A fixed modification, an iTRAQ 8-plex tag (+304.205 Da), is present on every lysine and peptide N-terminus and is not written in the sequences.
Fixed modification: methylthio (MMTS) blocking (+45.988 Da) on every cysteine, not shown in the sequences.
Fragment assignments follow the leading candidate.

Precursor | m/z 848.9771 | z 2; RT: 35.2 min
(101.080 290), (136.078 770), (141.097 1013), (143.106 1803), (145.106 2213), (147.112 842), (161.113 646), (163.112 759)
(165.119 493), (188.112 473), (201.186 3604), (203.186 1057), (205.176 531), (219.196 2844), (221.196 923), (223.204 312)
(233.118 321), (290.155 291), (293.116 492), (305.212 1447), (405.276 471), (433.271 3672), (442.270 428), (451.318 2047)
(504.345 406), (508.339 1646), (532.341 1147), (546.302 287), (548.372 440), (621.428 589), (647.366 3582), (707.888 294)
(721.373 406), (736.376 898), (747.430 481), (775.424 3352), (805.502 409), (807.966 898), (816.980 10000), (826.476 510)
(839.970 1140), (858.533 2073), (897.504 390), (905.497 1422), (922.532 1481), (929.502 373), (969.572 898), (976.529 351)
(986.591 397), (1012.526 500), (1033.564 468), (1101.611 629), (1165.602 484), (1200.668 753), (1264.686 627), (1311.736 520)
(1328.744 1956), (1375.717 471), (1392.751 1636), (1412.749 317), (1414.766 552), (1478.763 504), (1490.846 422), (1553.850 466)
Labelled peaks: cleaved tag (305.212) | a1 (405.276) | b1 (433.271) | y1 (451.318) | a2 (504.345) | y2 (508.339) | b2 (532.341) | y3 (621.428) | b3 (647.366) | a4 (747.430) | b4 (775.424) | p-CH4SO^2 (816.980) | p-H2O^2 (839.970) | y6-CH4SO (858.533) | y6-NH3 (905.497) | y6 (922.532) | b6 (929.502) | y7-CH4SO (986.591) | y7-NH3 (1033.564) | y9 (1264.686)
Sequence: QVDQPGM(ox)IGK [99%]
PTMs: oxidation on M7
Calculated mass: 1695.9439 Da
Precursor error: -2.5 ppm
Matched intensity: 51%
Backbone bonds with an ion: 8 of 9
Measured neutral mass: 1695.940 Da

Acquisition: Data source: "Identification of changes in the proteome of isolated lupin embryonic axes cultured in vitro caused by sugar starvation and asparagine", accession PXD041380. Species listed for the study: Lupinus albus and Lupinus mutabilis. Recorded for this sample: material: embryonic axes; time: 96 h in vitro culture; medium: Heller medium. Enzyme: trypsin. Spectra were acquired on Q Exactive.